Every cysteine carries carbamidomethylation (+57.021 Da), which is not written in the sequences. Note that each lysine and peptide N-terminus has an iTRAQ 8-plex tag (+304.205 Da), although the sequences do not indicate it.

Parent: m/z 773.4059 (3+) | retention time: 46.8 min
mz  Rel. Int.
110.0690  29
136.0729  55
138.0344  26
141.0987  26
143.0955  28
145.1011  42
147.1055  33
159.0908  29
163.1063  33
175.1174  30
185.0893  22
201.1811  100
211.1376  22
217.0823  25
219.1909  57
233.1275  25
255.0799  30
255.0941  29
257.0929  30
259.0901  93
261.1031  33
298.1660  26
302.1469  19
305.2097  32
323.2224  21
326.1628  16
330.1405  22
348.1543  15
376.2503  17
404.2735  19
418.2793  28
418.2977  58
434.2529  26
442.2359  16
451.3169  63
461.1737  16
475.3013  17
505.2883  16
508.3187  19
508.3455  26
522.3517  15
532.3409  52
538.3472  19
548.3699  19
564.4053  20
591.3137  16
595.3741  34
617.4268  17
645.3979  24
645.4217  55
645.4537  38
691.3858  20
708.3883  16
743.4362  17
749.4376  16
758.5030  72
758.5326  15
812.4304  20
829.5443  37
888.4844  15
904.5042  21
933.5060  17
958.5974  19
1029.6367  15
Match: LGGLLAEASSEEDFSGK
Match probability: 0.99
Chemical formula: C87[13C]14H164N24[15N]2O35
Theoretical neutral mass: 2317.2263 Da
Mass error: -13.1 ppm
Share of listed intensity explained: 24%
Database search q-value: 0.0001
Precursor neutral mass: 2317.196 Da
Annotation: b5 at 758.50; y1 at 451.32; b1 at 418.30; b4 at 645.42; b3 at 532.34; b6 at 829.54; y3 at 595.37; y2 at 508.35; b7 at 958.60; a4 at 617.43; b8 at 1029.64

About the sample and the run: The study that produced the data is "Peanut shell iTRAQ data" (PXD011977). The sample was taken from Arachis hypogaea. Recorded for this sample: run type: fraction series; material: shell; extract: high-pH reversed-phase peptide fraction; itraq channels: mixed treatment conditions. Enzyme: trypsin. Spectra from TripleTOF 5600.